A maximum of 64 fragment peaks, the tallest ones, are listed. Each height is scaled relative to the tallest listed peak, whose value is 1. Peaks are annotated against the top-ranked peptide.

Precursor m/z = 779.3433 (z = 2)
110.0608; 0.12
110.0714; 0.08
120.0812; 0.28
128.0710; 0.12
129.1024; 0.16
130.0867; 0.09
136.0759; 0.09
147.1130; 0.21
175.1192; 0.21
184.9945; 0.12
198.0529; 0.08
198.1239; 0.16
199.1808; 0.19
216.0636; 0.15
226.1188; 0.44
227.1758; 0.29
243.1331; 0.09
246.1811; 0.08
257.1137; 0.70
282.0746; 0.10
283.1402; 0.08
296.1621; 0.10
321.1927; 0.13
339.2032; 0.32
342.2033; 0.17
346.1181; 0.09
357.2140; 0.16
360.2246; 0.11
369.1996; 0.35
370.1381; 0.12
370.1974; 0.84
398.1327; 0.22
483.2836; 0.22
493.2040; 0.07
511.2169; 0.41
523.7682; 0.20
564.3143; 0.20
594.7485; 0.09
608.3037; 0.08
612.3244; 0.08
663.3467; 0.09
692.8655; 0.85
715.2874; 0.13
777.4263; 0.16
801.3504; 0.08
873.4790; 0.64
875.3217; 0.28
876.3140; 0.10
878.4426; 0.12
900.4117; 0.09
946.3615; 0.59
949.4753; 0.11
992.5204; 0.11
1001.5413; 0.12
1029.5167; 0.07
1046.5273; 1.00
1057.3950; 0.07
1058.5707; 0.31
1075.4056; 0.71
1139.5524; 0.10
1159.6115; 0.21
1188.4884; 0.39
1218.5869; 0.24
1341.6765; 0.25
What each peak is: {"y1 +R": 175.1192, "y3 +GH": 369.1996, "y6 +C[Carbamidomethyl]AD": 715.2874, "y7 +C[Carbamidomethyl]": 875.3217, "y8 +A": 946.3615, "y9 +E": 1075.4056, "y10 +L": 1188.4884, "y10²⁺": 594.7485, "b2 +[Acetyl]-DV": 257.1137, "b3 +L": 370.1974, "b4 +L": 483.2836, "b5 +E": 612.3244, "y9-H2O": 1057.3950, "a3": 342.2033, "immonium H": 110.0714}
Proposed peptide: [Acetyl]-DVLLEAC[Carbamidomethyl]C[Carbamidomethyl]ADGHR
Reliability: 0.99
Organism: Homo sapiens

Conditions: The sample material stems from Homo sapiens. The sample: material: high-grade serous ovarian tumour tissue; clinical group: high-grade serous ovarian cancer. These are HCD spectra.